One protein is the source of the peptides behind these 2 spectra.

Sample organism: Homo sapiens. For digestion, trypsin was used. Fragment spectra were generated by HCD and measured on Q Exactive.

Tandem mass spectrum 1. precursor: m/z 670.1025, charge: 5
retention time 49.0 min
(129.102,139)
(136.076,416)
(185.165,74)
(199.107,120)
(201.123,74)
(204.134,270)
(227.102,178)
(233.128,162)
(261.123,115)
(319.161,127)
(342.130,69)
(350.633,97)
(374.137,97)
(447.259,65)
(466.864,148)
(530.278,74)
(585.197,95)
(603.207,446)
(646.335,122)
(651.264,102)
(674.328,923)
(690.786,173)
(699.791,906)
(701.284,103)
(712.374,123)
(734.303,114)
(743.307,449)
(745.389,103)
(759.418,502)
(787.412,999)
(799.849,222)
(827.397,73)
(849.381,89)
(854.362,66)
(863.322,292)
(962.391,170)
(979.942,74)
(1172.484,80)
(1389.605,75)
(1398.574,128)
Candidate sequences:
1) RMLESGLPEM(+15.99)NDPYVLSPEDDDDHQKDGK [99%]
Peak identities:
b7 787.412
b6 674.328
y12(2+) 699.791
a7 759.418
y13(2+) 743.307
int PEM(+15.99)ND 603.207
immonium Y 136.076
y2 204.134
y14(2+) 799.849
int PE 227.102
y12-H2O(2+) 690.786
int PY-CO 233.128
y12(3+) 466.864
y1-H2O 129.102
y12 1398.574
y3 319.161
y6 712.374
a6 646.335
int PE-CO 199.107
int PY 261.123
y13-H2O(2+) 734.303
y11(2+) 651.264
int PEM(+15.99) 374.137
y15(2+) 849.381
y10 1172.484
b12 1389.605
int LS 201.123
b4 530.278
y7 827.397
int PED 342.130
y4 447.259

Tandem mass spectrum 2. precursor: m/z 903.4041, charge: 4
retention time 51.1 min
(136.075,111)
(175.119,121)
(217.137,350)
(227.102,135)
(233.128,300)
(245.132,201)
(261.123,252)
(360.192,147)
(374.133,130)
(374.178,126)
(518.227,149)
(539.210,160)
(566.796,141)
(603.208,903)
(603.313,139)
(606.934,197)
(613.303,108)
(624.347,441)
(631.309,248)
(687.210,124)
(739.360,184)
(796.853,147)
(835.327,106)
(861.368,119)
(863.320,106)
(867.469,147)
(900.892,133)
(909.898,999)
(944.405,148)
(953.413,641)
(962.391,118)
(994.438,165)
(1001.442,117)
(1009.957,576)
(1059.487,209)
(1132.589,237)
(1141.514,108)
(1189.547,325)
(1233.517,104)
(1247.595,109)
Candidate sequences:
1) MLESGLPEM(+15.99)NDPYVLSPEDDDDHQKDGKTYR [99%]
Peak identities:
y15(2+) 909.898
int PEM(+15.99)ND 603.208
y16(2+) 953.413
y17(2+) 1009.957
y5 624.347
a2 217.137
y20(2+) 1189.547
int PY-CO 233.128
int PY 261.123
b6 631.309
y9 1132.589
y18(2+) 1059.487
b2 245.132
y15(3+) 606.934
b5 518.227
y16-H2O(2+) 944.405
int PYV 360.192
y13(2+) 796.853
y7 867.469
y9(2+) 566.796
a6 603.313
int PE 227.102
y15-H2O(2+) 900.892
b3 374.178
int PEDDDD 687.210
y1 175.119
y14(2+) 861.368
y17-NH3(2+) 1001.442
immonium Y 136.075
b6-H2O 613.303
b11 1233.517

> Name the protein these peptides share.
Zinc finger protein 384 (ZNF384, Q8TF68).

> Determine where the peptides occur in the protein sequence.
RMLESGLPEMNDPYVLSPEDDDDHQKDGK (198-226), MLESGLPEMNDPYVLSPEDDDDHQKDGKTYR (199-229).

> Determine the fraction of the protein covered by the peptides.
That is 32 of 577 residues, so 6%.